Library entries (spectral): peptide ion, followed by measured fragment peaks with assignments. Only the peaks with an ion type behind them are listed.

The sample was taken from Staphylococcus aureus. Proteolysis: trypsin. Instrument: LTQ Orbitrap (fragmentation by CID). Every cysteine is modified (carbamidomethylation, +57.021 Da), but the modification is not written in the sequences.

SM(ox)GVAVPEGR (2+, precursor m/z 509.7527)
{232.141, 2%} [y2],
{235.075, 8%} [b2],
{292.096, 4%} [b3],
{363.170, 15%} [a4],
{373.154, 2%} [b4-H2O],
{391.165, 29%} [b4],
{434.206, 1%} [a5],
{444.192, 10%} [b5-H2O],
{457.231, 9%} [y9-H2O++],
{458.236, 100%} [y4],
{462.202, 11%} [b5],
{477.754, 5%} [parent-CH4SO++],
{497.272, 6%} [b6-CH4SO],
{501.239, 2%} [parent-NH3++],
{533.276, 5%} [a6],
{543.260, 20%} [b6-H2O],
{557.305, 19%} [y5],
{561.271, 48%} [b6],
{628.342, 63%} [y6],
{727.410, 4%} [y7],
{784.432, 38%} [y8],
{787.365, 2%} [b8]
ID confidence: very strong